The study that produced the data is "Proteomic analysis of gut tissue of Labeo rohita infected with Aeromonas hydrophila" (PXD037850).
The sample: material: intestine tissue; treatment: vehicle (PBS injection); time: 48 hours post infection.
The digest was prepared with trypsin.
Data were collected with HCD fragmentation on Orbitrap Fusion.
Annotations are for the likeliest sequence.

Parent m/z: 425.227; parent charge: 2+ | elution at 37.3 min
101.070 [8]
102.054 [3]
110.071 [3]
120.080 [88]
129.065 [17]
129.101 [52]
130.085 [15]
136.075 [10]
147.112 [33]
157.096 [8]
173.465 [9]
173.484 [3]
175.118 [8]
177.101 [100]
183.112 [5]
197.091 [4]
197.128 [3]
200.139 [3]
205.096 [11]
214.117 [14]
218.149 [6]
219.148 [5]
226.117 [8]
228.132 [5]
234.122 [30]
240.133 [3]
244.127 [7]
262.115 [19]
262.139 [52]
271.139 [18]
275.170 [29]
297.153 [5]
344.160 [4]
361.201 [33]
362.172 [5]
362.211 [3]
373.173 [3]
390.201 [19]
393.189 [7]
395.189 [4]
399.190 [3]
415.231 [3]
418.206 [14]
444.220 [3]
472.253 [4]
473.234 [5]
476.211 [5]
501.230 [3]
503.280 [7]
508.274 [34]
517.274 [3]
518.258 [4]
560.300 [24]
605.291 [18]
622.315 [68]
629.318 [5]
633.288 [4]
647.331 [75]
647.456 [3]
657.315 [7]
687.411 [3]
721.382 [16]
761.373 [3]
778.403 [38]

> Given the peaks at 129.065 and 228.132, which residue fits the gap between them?
The observed gap, 99.067, agrees with the residue mass of valine (V), 99.068.

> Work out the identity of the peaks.
147.112 (y1), 262.139 (y2), 361.201 (y3), 508.274 (y4), 622.315 (y5), 721.382 (y6), 778.403 (y7), 129.065 (b2), 228.132 (b3), 129.101 (y1-H2O), 130.085 (y1-NH3), 244.127 (y2-H2O), 605.291 (y5-NH3), 761.373 (y7-NH3), 101.070 (a2), 200.139 (a3), 157.096 (GV internal), 214.117 (VN internal), 234.122 (NF-CO internal), 262.115 (NF internal), 271.139 (GVN internal), 418.206 (GVNF internal), 476.211 (NFVD internal), 120.080 (imm. F)

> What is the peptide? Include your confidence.
AGVNFVDK, probability 99%
Probable co-eluting peptide: GFSGLDGAK [z=2] - 205.096 (b2), 218.149 (y2), 275.170 (y3), 503.280 (y5), 560.300 (y6), 647.331 (y7)